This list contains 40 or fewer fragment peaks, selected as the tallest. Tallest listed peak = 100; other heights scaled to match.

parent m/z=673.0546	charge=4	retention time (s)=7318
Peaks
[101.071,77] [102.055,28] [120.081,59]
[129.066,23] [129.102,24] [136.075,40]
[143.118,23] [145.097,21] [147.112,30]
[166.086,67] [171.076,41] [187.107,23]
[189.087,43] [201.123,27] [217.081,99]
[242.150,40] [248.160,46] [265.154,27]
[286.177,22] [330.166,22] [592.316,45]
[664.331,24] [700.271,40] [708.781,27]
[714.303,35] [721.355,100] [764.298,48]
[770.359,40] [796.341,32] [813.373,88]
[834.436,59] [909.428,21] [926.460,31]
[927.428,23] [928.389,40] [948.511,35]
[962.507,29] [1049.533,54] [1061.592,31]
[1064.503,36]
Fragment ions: 101.07 -> imm Q | 102.06 -> imm E | 129.10 -> y1-H2O | 136.08 -> imm Y | 147.11 -> y1 | 189.09 -> a2 | 217.08 -> b2 | 248.16 -> y2 | 330.17 -> b3 | 592.32 -> y5 | 721.36 -> y6 | 834.44 -> y7 | 962.51 -> y8 | 1049.53 -> y9
First choice: TDLQYADDDIPNQLSQIENMVTK + a calcium ion in place of two protons (+37.947 Da) (site open) (0.40); something unlisted (0.60)

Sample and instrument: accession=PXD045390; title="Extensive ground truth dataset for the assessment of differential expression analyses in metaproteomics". enzyme=trypsin. The instrument in this experiment was Orbitrap Exploris 480; ions were fragmented by HCD.